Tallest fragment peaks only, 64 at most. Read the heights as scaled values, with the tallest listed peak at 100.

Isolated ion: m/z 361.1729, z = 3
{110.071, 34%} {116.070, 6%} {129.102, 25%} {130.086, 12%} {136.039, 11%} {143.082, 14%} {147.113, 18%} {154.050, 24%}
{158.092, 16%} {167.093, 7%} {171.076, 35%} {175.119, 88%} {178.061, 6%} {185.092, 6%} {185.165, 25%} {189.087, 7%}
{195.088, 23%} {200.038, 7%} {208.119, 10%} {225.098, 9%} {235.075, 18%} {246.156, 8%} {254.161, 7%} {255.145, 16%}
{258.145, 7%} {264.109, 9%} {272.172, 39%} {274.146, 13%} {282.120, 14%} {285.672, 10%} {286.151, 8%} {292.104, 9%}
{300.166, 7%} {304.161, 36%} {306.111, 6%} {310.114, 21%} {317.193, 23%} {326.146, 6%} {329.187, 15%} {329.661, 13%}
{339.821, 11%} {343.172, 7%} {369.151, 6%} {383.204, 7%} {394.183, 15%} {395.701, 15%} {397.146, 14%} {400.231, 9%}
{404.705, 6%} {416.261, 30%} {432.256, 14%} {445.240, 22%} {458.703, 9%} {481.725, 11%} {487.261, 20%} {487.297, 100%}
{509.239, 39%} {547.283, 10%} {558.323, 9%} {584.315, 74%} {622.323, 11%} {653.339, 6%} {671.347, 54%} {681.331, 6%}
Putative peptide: TN[Deamidated]GHSPSQPR
How sure: very strong, 99%
Other contenders: -
Theoretical neutral mass: 1080.4948 Da; Precursor error: +1.9 ppm; Bond coverage: 7 of 9; Source protein: PALM2-AKAP2 fusion protein (PALM2AKAP2, Q9Y2D5); Residues: 362-371; Observed mass: 1080.497 Da
Peak annotations:
- 175.119: y1+
- 584.315: y5+
- 671.347: y6+
- 272.172: y2+
- 110.071: Imm-H
- 310.114: int. N[Deamidated]GH
- 487.261: y4+
- 158.092: y1-NH3+
- 255.145: y2-NH3+
- 395.701: y7-H2O++
- 397.146: int. N[Deamidated]GHS
- 282.120: int. GHS
- 481.725: y9-H2O++
- 400.231: y3+
- 264.109: int. GHS-H2O
- 254.161: y2-H2O+
- 383.204: y3-NH3+
- 189.087: a2+
- 404.705: y7++
- 653.339: y6-H2O+

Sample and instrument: Organism: Homo sapiens. Conditions of this sample: clinical group: histologically normal; time: adult; material: gallbladder; extract: SDS-PAGE gel protein fractionation; method: gel fractionation, LTQ Orbitrap Elite; fraction: 01. The enzyme used for digestion was trypsin. Fragmentation type: HCD.